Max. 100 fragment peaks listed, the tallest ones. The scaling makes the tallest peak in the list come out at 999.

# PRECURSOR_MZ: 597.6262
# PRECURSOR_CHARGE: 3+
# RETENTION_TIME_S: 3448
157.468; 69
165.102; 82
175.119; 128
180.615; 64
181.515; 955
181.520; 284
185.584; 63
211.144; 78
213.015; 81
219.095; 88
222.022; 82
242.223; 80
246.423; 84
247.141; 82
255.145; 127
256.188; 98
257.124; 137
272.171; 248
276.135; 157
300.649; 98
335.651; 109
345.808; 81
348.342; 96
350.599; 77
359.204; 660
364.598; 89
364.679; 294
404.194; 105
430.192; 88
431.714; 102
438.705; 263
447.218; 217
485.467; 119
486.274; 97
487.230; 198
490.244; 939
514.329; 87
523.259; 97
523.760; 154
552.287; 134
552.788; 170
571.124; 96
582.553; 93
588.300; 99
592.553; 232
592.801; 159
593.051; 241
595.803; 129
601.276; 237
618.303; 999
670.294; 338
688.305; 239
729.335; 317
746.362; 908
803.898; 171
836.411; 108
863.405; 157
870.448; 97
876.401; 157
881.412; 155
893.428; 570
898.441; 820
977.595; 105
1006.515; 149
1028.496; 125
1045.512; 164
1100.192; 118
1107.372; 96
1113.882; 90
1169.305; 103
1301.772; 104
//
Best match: AGGPGFNSPLFQQMSPR
Match confidence: 0.99
Mods: none
Calculated monoisotopic mass: 1789.8570 Da
Mass error: -0.1 ppm
Backbone bonds with an ion: 11 of 16
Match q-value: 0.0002
Protein match: Uncharacterized protein (CHLRE_11g479550v5, A0A2K3D8K9)
Location: 706-722
Taxon: Chlamydomonas reinhardtii
Neutral mass: 1789.857 Da
Residues whose order the peaks leave open: A1-F6
Ion assignments: 175.119 is y1 | 211.144 is int PL | 255.145 is y2-NH3 | 257.124 is int QQ | 272.171 is y2 | 276.135 is int FQ | 300.649 is y5-H2O^2 | 359.204 is y3 | 364.679 is y6-H2O^2 | 404.194 is int FQQ | 438.705 is y7-NH3^2 | 447.218 is y7^2 | 486.274 is int PLFQ | 487.230 is b6 | 490.244 is y4 | 552.287 is y9^2 | 552.788 is y9^2 M+1 | 595.803 is y10^2 | 601.276 is b7 | 618.303 is y5 | 670.294 is b8-H2O | 688.305 is b8 | 729.335 is y6-NH3 | 746.362 is y6 | 870.448 is a10 | 876.401 is y7-NH3 | 881.412 is b10-NH3 | 893.428 is y7 | 898.441 is b10 | 1006.515 is y8 | 1045.512 is b11

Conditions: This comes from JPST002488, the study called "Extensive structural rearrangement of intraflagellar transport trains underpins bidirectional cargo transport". This sample is of Chlamydomonas reinhardtii origin. Experimental condition: strain: CC-4422 (dhc1b-3, mt+); genotype: dhc1b-3 temperature-sensitive dynein-2 heavy chain mutant; material: cilia; treatment: 34 °C for 10 hours, in situ DSSO cross-linking; medium: Tris-acetate-phosphate (TAP); extract: DSSO cross-linked peptides, size exclusion chromatography fraction; fraction: SEC C4. Proteolysis: trypsin. Measurements were performed with Orbitrap Eclipse as the instrument.